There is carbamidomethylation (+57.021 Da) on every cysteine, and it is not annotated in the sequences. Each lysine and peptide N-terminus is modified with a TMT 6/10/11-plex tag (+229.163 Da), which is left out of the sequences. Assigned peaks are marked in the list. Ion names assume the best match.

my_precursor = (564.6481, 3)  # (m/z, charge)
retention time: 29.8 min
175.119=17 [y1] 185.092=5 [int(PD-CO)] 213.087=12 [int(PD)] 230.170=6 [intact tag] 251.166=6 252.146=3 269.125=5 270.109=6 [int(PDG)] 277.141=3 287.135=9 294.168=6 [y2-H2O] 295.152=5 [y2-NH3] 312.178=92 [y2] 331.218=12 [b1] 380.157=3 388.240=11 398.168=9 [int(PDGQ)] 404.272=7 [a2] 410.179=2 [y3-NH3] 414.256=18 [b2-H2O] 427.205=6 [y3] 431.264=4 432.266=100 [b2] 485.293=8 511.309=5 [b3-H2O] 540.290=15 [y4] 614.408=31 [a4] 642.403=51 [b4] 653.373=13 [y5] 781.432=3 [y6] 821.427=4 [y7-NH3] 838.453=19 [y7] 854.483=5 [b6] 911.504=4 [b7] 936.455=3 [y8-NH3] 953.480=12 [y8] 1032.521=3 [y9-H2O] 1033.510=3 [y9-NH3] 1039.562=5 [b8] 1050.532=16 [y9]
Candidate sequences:
#1 TTPLPDGQILDHR	confident, 99%
PTMs: only the fixed ones; Formula: C71[13C]4H123N20[15N]O23; Precursor error: +1.1 ppm; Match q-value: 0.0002; Order not shown by the fragments: P3-L4

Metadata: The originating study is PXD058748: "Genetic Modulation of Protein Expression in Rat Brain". Biological source: Rattus norvegicus. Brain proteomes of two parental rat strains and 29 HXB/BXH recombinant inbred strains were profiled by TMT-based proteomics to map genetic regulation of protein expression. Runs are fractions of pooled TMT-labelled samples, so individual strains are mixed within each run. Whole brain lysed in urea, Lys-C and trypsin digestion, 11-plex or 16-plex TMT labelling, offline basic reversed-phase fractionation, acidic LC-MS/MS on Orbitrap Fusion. Conditions of this sample: material: whole brain. The proteins were cleaved with trypsin. Peptides were fragmented with HCD and the spectra were recorded on Orbitrap Fusion.